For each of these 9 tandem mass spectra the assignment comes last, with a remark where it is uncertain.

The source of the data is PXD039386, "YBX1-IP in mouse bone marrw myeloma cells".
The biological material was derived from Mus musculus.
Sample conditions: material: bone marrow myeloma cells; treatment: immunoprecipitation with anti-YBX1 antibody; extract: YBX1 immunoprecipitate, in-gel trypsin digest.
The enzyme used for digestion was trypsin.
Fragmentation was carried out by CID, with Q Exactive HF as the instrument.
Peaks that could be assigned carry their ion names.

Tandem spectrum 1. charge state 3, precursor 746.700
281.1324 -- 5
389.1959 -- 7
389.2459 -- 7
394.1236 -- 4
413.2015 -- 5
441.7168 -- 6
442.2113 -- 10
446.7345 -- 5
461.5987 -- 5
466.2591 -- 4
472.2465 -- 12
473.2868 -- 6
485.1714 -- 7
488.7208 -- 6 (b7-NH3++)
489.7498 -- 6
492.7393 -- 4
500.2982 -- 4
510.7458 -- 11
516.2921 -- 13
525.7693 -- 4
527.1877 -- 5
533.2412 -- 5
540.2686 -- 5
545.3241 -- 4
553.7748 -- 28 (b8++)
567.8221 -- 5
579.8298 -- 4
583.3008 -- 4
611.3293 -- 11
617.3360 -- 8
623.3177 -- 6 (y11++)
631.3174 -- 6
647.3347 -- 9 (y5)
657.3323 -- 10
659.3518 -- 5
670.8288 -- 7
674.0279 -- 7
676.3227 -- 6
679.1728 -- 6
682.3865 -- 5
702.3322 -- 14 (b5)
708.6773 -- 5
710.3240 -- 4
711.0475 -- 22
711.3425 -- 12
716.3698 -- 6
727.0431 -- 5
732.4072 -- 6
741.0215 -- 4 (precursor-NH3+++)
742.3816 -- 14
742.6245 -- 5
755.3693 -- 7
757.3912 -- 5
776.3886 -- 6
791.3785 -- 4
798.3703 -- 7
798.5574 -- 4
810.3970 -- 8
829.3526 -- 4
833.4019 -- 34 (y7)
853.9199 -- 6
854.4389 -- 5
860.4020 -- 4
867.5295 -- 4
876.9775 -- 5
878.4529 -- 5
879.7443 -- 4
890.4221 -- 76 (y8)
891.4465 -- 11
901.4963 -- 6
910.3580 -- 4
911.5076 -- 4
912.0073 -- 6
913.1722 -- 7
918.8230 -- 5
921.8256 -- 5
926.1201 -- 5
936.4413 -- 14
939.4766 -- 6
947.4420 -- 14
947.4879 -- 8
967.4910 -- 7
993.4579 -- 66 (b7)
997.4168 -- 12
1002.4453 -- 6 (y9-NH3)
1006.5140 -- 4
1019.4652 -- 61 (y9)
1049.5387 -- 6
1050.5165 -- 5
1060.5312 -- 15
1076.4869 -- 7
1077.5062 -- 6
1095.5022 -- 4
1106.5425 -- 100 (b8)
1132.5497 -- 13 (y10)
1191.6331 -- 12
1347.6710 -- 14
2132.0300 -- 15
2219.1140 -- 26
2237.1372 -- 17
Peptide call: NFH(cam)VFYQLLEGGEEETLR
Match confidence: 0.60
Close rivals: (cam)-NFHVFYQLLEGGEEETLR (confidence 0.05); anything else (confidence 0.35)

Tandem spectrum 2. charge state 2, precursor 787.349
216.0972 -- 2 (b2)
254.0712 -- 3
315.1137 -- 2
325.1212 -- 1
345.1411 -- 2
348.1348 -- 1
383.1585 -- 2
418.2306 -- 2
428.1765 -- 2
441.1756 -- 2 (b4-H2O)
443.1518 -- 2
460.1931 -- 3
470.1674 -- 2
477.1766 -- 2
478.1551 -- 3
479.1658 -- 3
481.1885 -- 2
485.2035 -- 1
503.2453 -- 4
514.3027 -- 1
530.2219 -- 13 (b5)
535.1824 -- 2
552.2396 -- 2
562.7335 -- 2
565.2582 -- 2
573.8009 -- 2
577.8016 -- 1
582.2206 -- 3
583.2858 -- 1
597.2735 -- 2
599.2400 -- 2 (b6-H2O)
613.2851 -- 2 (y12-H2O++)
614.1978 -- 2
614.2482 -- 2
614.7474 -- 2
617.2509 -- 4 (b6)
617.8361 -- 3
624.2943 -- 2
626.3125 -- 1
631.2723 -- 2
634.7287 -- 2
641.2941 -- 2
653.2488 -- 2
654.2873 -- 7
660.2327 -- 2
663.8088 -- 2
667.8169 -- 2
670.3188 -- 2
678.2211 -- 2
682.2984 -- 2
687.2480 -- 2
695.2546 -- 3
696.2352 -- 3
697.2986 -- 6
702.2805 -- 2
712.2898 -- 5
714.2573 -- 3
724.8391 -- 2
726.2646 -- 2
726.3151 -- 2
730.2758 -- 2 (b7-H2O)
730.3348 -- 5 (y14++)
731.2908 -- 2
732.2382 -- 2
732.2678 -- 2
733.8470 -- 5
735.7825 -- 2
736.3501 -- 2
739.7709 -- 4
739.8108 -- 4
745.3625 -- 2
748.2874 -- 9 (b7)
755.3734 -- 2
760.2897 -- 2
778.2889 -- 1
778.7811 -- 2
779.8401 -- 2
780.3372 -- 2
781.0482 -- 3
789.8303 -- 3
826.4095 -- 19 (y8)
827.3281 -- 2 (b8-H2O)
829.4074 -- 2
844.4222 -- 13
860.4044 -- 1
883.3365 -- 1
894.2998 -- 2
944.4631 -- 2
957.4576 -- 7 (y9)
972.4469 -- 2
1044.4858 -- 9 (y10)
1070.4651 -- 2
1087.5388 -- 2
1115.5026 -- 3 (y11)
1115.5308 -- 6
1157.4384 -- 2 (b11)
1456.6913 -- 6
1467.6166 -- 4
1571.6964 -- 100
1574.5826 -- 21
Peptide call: NTDQASMPDNT(-h2o)AAQK
Match confidence: 0.45
Close rivals: NTDQASMPD(-h2o)NTAAQK (confidence 0.30); anything else (confidence 0.25)

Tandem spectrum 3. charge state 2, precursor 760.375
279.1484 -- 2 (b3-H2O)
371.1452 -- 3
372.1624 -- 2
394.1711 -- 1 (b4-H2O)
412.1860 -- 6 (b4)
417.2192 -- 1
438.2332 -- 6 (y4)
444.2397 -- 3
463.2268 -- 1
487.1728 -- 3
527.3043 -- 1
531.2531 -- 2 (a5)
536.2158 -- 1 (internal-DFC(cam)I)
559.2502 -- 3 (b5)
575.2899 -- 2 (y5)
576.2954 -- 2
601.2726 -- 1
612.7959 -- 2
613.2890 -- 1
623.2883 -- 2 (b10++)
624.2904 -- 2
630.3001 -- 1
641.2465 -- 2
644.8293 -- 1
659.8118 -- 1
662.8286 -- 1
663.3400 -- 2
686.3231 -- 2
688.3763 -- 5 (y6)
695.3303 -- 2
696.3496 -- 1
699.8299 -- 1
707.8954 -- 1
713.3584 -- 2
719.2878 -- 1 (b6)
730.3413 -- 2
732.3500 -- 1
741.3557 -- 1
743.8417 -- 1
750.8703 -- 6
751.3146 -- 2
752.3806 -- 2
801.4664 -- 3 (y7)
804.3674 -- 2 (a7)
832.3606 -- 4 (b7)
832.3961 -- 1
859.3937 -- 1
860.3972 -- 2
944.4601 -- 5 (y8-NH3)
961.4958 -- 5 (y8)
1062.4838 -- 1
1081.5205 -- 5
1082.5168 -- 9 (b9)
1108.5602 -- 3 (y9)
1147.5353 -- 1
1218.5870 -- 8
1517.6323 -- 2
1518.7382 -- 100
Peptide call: D(-h2o)KADFC(cam)IIHYAGK
Match confidence: 0.70
Close rivals: DKAD(-h2o)FC(cam)IIHYAGK (confidence 0.15)

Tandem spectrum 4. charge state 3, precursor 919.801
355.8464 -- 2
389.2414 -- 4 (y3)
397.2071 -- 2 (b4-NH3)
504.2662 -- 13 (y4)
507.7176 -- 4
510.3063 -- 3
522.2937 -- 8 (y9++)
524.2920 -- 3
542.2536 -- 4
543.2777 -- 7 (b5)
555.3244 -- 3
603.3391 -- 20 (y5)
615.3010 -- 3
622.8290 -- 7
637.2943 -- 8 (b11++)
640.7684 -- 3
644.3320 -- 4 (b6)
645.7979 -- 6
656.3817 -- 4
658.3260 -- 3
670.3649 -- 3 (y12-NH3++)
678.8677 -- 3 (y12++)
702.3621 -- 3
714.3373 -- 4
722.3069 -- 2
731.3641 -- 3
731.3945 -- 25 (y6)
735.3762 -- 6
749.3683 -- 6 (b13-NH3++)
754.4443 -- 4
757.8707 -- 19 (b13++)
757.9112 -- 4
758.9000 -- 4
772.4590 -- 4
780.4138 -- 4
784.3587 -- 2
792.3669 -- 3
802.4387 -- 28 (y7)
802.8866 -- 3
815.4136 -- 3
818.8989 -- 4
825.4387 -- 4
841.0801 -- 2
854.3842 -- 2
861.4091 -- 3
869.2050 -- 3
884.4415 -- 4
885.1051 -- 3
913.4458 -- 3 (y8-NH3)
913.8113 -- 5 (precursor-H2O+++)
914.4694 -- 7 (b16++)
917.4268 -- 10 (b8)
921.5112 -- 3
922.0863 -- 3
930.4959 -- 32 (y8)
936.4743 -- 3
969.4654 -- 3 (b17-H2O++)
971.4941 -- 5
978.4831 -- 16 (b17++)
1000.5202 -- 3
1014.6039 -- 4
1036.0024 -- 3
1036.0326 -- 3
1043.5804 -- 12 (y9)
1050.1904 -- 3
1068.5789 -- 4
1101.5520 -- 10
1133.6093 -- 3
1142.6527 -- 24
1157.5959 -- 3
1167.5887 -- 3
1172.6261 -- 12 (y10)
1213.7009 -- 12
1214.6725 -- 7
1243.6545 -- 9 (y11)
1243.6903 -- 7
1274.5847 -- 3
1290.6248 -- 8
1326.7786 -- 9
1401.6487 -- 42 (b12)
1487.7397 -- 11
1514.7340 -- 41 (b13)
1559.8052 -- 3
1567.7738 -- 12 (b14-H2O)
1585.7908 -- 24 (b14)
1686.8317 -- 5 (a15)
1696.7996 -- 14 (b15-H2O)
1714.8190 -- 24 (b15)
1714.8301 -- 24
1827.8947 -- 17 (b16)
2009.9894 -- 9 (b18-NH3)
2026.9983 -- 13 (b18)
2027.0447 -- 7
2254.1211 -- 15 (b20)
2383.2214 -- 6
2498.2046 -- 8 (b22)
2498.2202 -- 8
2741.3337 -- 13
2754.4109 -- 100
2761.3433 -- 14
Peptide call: KLDGETTD(cam)LQDQIAELQAQVDELK
Match confidence: 0.45
Close rivals: KLDGETTDLQD(cam)QIAELQAQVDELK (confidence 0.25); anything else (confidence 0.30)

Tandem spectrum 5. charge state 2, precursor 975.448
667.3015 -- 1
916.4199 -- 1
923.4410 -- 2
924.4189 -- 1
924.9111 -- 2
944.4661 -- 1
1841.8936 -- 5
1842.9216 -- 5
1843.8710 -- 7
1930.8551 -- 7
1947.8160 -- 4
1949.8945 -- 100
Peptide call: no confident match

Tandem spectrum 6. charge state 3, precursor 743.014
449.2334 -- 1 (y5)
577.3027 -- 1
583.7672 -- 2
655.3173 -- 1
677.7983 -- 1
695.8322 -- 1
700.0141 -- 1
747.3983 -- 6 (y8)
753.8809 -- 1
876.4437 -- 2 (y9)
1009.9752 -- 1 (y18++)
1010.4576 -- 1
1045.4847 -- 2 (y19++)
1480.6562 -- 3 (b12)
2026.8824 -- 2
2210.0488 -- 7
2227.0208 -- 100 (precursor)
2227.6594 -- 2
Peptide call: HAE(cam)QERDELADEIANSASGK
Match confidence: 0.10
Close rivals: HAEQE(cam)RDELADEIANSASGK (confidence 0.10); HAEQERDE(cam)LADEIANSASGK (confidence 0.05); HAEQERDELAD(cam)EIANSASGK (confidence 0.05); anything else (confidence 0.70)

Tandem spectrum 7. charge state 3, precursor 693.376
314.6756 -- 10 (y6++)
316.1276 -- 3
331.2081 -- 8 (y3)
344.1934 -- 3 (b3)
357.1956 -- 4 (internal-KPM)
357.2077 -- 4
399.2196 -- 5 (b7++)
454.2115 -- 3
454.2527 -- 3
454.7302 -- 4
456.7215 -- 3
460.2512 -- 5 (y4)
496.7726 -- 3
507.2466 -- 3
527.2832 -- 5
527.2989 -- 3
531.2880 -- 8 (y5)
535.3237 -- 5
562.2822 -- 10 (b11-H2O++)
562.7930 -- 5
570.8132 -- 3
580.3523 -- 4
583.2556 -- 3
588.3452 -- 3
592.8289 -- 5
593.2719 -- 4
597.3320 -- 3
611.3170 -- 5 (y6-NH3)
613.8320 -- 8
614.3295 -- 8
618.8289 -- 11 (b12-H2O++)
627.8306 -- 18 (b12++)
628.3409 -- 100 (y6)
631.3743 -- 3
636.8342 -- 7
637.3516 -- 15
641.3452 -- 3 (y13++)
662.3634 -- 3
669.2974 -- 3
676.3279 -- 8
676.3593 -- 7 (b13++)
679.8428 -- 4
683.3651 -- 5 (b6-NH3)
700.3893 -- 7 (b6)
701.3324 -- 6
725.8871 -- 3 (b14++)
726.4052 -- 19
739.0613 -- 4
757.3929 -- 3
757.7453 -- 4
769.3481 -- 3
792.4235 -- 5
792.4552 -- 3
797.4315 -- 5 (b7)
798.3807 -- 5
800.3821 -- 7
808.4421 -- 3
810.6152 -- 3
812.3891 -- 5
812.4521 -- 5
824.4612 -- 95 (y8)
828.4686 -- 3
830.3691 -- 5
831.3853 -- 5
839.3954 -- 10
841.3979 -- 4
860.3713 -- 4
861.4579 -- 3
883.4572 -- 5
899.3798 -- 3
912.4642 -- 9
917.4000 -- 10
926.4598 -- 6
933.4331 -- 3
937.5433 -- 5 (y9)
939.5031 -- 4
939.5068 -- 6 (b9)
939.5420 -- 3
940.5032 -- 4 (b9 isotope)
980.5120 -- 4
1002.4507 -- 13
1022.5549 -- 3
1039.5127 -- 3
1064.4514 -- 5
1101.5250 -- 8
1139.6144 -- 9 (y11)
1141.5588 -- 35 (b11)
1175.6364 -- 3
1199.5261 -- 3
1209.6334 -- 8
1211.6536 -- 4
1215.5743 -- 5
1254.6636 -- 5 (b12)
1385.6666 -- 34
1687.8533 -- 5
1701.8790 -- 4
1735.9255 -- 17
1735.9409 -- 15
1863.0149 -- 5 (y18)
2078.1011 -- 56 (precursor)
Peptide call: (cam)-ASKPMKPAASDLPVPAEGVR
Match confidence: 0.30
Close rivals: ASK(cam)PMKPAASDLPVPAEGVR (confidence 0.30); ASKPMK(cam)PAASDLPVPAEGVR (confidence 0.05); anything else (confidence 0.35)

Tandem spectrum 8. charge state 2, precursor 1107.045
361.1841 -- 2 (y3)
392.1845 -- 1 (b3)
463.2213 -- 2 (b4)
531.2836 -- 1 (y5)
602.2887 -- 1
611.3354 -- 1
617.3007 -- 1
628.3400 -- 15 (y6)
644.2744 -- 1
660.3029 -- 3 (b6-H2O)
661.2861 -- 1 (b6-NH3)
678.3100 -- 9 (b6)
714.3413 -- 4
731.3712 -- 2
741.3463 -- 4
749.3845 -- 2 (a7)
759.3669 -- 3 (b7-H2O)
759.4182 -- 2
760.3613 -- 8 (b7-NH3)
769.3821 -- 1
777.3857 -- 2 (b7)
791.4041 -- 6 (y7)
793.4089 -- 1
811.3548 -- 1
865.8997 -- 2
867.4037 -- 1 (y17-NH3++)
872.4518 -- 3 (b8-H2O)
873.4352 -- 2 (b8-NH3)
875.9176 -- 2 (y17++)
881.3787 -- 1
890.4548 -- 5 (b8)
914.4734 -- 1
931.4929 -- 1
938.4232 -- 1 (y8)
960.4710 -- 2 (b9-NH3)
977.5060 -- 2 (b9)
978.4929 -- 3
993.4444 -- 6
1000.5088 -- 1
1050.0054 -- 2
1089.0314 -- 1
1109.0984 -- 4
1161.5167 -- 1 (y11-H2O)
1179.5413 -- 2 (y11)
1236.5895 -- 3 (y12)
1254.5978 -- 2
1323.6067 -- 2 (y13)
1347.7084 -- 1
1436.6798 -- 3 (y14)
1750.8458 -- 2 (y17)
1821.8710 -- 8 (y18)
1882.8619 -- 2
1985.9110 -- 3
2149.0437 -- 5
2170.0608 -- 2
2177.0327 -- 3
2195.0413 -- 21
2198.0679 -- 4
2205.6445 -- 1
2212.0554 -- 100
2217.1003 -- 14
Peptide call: DLYANTVLSGGT(-h2o)TM(ox)YPGIADR
Match confidence: 0.30
Close rivals: DLYANTVLSGGT(-h2o)TM(ox)YPGLADR (confidence 0.30); DLYANTVLSGGTT(-h2o)M(ox)YPGIADR (confidence 0.30)

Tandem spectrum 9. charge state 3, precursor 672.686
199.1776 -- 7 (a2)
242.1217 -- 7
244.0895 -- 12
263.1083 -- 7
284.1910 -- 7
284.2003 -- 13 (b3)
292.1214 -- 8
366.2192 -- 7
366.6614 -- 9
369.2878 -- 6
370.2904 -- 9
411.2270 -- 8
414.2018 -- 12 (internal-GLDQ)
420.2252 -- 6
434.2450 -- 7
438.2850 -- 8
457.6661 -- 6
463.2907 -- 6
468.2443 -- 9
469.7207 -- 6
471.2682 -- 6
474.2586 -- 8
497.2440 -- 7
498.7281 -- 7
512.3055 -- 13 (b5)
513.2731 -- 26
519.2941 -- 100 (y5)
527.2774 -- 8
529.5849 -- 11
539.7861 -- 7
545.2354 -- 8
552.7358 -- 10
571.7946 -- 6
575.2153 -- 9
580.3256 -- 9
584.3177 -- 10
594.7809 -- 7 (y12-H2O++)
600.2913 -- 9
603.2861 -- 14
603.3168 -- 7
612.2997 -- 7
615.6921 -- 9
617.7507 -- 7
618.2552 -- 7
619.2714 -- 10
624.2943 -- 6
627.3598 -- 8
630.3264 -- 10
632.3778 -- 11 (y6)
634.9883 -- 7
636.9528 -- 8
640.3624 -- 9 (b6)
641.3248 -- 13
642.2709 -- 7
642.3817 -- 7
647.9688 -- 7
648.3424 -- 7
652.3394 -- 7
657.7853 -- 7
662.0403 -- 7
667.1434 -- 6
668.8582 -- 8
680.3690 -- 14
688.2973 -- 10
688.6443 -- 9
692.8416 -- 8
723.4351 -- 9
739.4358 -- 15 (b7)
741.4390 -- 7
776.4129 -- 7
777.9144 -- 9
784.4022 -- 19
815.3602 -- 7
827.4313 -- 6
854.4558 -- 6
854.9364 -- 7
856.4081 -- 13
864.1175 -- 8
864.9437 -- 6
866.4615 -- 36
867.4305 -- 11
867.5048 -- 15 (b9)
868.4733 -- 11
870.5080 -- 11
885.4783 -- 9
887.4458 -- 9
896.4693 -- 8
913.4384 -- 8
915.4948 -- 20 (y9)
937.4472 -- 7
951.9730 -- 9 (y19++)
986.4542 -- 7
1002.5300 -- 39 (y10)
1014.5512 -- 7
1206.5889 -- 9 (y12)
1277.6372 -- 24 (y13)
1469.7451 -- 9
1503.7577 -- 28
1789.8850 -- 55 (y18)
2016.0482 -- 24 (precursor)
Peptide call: IIGLDQVAGM(ox)SET(-h2o)ALPGAFK
Match confidence: 0.50
Close rivals: IIGLDQVAGM(ox)SE(-h2o)TALPGAFK (confidence 0.25); IIGLDQVAGM(ox)S(-h2o)ETALPGAFK (confidence 0.10)